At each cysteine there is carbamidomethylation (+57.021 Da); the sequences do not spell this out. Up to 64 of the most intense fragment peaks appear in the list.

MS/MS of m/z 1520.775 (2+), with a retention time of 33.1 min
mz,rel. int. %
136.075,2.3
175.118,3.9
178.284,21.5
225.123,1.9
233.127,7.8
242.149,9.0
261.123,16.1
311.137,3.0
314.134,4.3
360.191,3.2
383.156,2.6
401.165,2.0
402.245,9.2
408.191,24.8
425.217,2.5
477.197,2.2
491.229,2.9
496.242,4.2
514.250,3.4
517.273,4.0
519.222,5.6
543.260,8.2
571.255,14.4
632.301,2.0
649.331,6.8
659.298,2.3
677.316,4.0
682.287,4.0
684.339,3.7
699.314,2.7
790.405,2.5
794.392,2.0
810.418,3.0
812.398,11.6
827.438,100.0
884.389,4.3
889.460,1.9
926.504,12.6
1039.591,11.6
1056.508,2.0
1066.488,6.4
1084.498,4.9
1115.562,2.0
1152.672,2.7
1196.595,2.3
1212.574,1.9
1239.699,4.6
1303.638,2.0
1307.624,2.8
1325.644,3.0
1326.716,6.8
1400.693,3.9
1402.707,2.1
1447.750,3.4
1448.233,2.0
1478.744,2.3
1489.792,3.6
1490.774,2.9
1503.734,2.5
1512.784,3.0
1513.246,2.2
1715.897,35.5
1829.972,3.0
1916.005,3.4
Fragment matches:
175.118: y(1)
402.245: y(3)
517.273: y(4)
827.438: y(7)
926.504: y(8)
1039.591: y(9)
1152.672: y(10)
1239.699: y(11)
1326.716: y(12)
1489.792: y(13)
1715.897: y(15)
1916.005: y(17)
1196.595: y(21)++
242.149: b(2)
649.331: b(5)
812.398: b(6)
1325.644: b(11)
810.418: y(7)-NH3
225.123: b(2)-NH3
632.301: b(5)-NH3
794.392: b(6)-H2O
1307.624: b(11)-H2O
233.127: int PY-CO
261.123: int PY
311.137: int YF
314.134: int PTD
401.165: int PTDS
408.191: int PYF
477.197: int YPTD
514.250: int PTDSI
571.255: int PYFY
677.316: int PEYSSI
136.075: imm. Y
Ranked matches:
* IQPYFYPTDSIPEYSSILVPNVDNIR [very strong]
Modified residues: none
Chemical formula: C141H210N32O43
Explained intensity: 73%
Bond coverage: 15 of 25
Source protein: Dynein axonemal heavy chain 8 (Dnah8, Q91XQ0)
Residues: 2653-2678
Precursor neutral mass: 3039.535 Da
Order not shown by the fragments: I1-Q2, P3-F5, P7-D9, S10-I11, P12-E13, P20-V22, N24-I25

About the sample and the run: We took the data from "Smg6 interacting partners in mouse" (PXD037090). The biological material was derived from Mus musculus. Sample conditions: material: chromatoid body from testis; genotype: control (Smg6 floxed, Ngn3-Cre negative); extract: DDX4 immunoprecipitation (chromatoid body isolation). Digest: trypsin. The instrument was LTQ Orbitrap Elite, and the fragmentation method was HCD.